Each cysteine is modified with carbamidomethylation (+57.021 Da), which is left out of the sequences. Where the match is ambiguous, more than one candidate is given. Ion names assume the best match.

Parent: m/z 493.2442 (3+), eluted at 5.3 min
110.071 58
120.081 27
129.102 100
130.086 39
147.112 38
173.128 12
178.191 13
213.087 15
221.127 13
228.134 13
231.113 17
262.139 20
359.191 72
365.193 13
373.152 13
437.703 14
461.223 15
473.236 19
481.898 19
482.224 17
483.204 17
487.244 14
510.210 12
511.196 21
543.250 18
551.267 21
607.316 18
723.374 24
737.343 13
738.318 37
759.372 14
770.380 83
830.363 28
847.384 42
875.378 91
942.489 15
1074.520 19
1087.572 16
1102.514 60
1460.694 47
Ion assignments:
147.11 y1
262.14 y2
359.19 y3
473.24 y4
723.37 y6
1087.57 y9
129.10 y1-H2O
130.09 y1-NH3
373.15 b3-H2O
510.21 b4-H2O
511.20 b4-NH3
737.34 b6-H2O
738.32 b6-NH3
875.38 b7-NH3
437.70 b7-H2O++
1102.51 b9-NH3
551.27 b9-H2O++
487.24 p-H2O+++
213.09 int. PD
228.13 int. LN
365.19 int. HLN
110.07 imm. H
120.08 imm. F
Candidate: QFDHLNHLNPDK
Est. probability: 99%
Not ruled out: -
Modifications: none | Molecular formula: C65H96N20O20 | Theoretical neutral mass: 1476.7110 Da | Mass error: -0.1 ppm | Bond coverage: 6 of 11 | Residues the ladder does not order: Q1-D3, H4-N6, H7-L8

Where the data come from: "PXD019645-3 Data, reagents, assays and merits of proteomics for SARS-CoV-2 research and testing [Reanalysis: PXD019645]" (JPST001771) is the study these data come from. The digestion used trypsin. Data were collected on Orbitrap Fusion Lumos.